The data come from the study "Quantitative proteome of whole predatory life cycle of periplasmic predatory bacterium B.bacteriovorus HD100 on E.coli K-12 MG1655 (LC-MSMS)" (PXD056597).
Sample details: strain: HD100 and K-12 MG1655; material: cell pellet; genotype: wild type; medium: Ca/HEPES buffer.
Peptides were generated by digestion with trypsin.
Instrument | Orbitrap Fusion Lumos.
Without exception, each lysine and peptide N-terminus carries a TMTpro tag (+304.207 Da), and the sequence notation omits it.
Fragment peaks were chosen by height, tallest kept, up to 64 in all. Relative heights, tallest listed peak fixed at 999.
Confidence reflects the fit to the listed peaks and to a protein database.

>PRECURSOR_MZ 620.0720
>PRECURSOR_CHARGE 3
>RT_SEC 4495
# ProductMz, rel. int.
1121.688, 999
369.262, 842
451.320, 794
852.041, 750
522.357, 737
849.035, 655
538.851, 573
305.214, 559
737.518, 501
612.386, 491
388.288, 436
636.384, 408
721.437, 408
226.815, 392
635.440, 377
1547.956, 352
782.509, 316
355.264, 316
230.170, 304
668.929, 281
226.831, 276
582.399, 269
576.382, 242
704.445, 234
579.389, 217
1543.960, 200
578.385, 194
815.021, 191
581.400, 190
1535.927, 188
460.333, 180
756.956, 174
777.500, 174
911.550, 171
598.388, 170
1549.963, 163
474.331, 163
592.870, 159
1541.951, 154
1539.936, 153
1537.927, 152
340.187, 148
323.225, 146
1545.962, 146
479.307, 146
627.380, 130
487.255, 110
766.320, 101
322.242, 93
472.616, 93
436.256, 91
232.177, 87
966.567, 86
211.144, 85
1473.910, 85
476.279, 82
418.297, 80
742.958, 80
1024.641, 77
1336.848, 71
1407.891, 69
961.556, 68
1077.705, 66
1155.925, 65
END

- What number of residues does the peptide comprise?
  8 residues long.

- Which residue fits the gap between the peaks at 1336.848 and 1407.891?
  That is a gap of 71.043, so it matches alanine (A) (residue mass 71.037).

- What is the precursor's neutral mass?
  Computed: 1857.194 Da. Method: (m/z − 1.00728) × 3.

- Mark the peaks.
  211.144 is internal-PL | 305.214 is cleaved tag | 340.187 is internal-PLE | 369.262 is b1++ | 451.320 is y1 | 474.331 is b3++ | 487.255 is internal-PLEF | 522.357 is y2 | 538.851 is b4++ | 612.386 is b5++ | 635.440 is y3 | 668.929 is b6++ | 704.445 is b7++ | 737.518 is b1 | 782.509 is y4 | 911.550 is y5 | 1024.641 is y6 | 1121.688 is y7 | 1336.848 is b6 | 1407.891 is b7

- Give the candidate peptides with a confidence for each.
  KPLEFLAK [very strong]

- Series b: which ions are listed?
  b1, b3, b4, b5, b6 and b7.

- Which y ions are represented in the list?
  y1, y2, y3, y4, y5, y6 and y7.

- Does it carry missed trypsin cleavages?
  No, none.

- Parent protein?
  DNA 3'-5' helicase (Bd3139, Q6MIL6), residues 882 to 889.